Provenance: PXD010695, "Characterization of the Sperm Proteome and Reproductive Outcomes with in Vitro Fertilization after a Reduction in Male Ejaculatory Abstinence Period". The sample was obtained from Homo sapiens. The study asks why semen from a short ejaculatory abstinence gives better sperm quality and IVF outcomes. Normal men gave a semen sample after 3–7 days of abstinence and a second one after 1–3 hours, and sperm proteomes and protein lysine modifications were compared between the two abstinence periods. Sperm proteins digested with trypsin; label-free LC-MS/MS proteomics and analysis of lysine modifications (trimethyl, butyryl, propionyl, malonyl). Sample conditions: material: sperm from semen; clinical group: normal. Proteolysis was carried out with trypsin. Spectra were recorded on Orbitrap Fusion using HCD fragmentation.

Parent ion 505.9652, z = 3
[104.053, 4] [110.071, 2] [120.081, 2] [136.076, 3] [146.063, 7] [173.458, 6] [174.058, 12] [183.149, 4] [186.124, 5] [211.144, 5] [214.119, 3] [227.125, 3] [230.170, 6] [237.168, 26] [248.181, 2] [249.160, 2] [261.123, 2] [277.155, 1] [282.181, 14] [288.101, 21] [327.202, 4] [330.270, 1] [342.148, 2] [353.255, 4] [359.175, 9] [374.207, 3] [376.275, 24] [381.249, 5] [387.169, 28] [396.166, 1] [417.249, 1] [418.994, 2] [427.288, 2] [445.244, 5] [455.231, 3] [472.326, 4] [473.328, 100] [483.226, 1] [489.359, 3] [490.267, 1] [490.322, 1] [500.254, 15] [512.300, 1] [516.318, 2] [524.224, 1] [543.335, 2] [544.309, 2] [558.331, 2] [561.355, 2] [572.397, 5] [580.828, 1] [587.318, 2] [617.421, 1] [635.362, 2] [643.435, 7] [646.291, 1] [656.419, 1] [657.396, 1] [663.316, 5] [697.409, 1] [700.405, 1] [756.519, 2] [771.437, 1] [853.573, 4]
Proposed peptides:
- [Acetyl]-MNVIYPLAVPK[TMT6plex], secure
Formula: C69[13C]4H119N14[15N]O17S
Mass error: +0.3 ppm
Explained intensity: 85%
Bond coverage: 10 of 10
Protein match: Zinc finger MYND domain-containing protein 12 (ZMYND12, Q9H0C1)
Location: 1-11
Species: Homo sapiens
Neutral mass: 1514.874 Da
Explained peaks: immonium M 104.053, immonium Y 136.076, a1 146.063, b1 174.058, internal-PL-28 183.149, internal-NV-28 186.124, internal-PL 211.144, internal-NV 214.119, intact tag 230.170, y2^2 237.168, internal-IY-28 249.160, internal-YP 261.123, internal-IY 277.155, internal-PLA 282.181, b2 288.101, internal-NVI 327.202, a3 359.175, internal-IYP 374.207, y1 376.275, internal-PLAV 381.249, b3 387.169, y6^2 427.288, internal-YPLA 445.244, y2 473.328, b4-17 483.226, internal-NVIY 490.267, b4 500.254, y3 572.397, y4 643.435, b5-17 646.291, b5 663.316, y5 756.519, y6 853.573